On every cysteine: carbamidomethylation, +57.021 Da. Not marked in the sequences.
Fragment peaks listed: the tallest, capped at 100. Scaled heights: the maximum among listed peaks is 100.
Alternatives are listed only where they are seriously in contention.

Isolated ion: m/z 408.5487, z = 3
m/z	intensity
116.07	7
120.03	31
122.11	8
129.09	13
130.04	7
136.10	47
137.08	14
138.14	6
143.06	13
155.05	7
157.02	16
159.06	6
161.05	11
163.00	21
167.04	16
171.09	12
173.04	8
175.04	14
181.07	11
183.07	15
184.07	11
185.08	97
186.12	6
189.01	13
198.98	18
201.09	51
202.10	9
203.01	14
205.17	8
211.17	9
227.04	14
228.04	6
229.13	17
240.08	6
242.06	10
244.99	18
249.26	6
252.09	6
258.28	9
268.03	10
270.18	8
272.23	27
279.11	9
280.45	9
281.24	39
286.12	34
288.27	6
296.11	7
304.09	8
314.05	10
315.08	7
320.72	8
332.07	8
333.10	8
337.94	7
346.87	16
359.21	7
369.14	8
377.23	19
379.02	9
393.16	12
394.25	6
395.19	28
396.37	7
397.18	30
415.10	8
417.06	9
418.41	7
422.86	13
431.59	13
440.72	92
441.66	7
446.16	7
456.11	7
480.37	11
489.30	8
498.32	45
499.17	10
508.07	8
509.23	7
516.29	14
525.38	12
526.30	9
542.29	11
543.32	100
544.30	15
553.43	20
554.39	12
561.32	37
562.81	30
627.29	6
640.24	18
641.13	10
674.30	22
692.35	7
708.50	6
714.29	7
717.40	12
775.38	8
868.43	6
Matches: {"VEDSTMPIR[Label:13C(6)15N(4)]R[Label:13C(6)15N(4)]": "secure"}
Mods: a heavy SILAC label on R9 and a heavy SILAC label on R10; Share of listed intensity explained: 38%; Precursor neutral mass: 1222.624 Da; Order taken from the database: P7-R9
Identified fragments: 185.08 y1, 201.09 a2, 211.17 b2-18, 229.13 b2, 281.24 y4^2, 332.07 b6^2, 346.87 y5^2, 397.18 y6^2, 440.72 y7^2, 498.32 y8^2, 543.32 y4-18, 544.30 y4-18 iso1, 561.32 y4, 562.81 y9^2, 692.35 y5

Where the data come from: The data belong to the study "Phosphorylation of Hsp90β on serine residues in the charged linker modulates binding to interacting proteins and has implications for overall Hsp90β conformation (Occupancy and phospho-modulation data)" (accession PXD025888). Organism(s): Homo sapiens. Spectra were acquired on Orbitrap Fusion. Expect fragment mass errors of up to 0.5 m/z.